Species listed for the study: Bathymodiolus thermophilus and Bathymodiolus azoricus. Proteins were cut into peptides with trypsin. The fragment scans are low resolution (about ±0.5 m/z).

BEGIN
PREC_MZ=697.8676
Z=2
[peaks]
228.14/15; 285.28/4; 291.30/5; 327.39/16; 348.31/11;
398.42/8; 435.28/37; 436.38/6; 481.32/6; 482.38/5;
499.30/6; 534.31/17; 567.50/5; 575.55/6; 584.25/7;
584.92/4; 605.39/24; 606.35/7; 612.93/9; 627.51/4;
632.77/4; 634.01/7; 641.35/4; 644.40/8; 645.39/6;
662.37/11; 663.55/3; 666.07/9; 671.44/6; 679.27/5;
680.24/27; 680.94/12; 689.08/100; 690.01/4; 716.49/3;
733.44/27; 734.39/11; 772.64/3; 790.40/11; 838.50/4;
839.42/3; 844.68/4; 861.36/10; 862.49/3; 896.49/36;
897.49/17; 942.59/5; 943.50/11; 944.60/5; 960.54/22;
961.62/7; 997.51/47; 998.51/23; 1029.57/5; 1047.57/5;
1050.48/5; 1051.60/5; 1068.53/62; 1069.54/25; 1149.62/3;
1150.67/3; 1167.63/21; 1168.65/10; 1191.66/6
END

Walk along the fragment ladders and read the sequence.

The precursor, m/z 697.8676 with charge state 2+, has neutral mass 1393.721 Da.

y-ion ladder, read starting at the C-terminus, from H2O plus a proton (19.018):
y 291.30: +272.28 = a gap (residues unknown)
y 348.31: +57.01 = G
y 435.28: +86.97 = S
y 534.31: +99.03 = V
y 605.39: +71.08 = A
y 733.44: +128.05 = K/Q
y 896.49: +163.05 = Y
y 997.51: +101.02 = T
y 1068.53: +71.02 = A
y 1167.63: +99.10 = V
Subtract the last y ion from the whole peptide (MH+): 227.10 = possibly A + R, or K/Q + V, or L/I + N (order not shown)

b ions, from the N-terminus, starting at a proton (1.007):
b2 228.14: +227.13 = possibly A + R, or K/Q + V, or L/I + N (order not shown)
b3 327.39: +99.25 = V
b4 398.42: +71.03 = A
b5 499.30: +100.88 = T
b6 662.37: +163.07 = Y
b7 790.40: +128.03 = K/Q
b8 861.36: +70.96 = A
b9 960.54: +99.18 = V
b10 1047.57: +87.03 = S
b12 1191.66: +144.09 = possibly G + S (order not shown)
MH+ less water exceeds the last b ion by 185.06, corresponding to possibly A + N, or G + K/Q (order not shown)

The complement of y 291.30 lies 87.22 from b 1191.66: S

Combined: [227.13 Da]VATY(K/Q)AVSGS[185.06 Da]. These steps give only the mass of each gap.

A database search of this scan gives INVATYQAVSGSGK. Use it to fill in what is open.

227.13 Da is IN, whose residues add up to 227.127.
185.06 Da is GK, whose residues add up to 185.116.
Its calculated mass is 1393.720 Da, and the precursor gives 1393.721.

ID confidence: 0.99
Matched peaks: 291.30 y3 +SGK, 348.31 y4 +G, 435.28 y5 +S, 534.31 y6 +V, 605.39 y7 +A, 733.44 y8 +Q, 896.49 y9 +Y, 997.51 y10 +T, 1068.53 y11 +A, 1167.63 y12 +V, 641.35 y13^2 +N, 228.14 b2 +IN, 327.39 b3 +V, 398.42 b4 +A, 499.30 b5 +T, 662.37 b6 +Y, 790.40 b7 +Q, 861.36 b8 +A, 960.54 b9 +V, 1047.57 b10 +S, 1191.66 b12 +GS, 1050.48 y11-H2O, 1149.62 y12-H2O, 481.32 b5-H2O, 644.40 b6-H2O, 942.59 b9-H2O, 943.50 b9-NH3, 1029.57 b10-H2O, 689.08 p-H2O^2, 436.38 y5 13C, 606.35 y7 13C, 663.55 b6 13C, 734.39 y8 13C, 862.49 b8 13C, 897.49 y9 13C, 944.60 b9-NH3 13C, 961.62 b9 13C, 998.51 y10 13C, 1069.54 y11 13C, 1168.65 y12 13C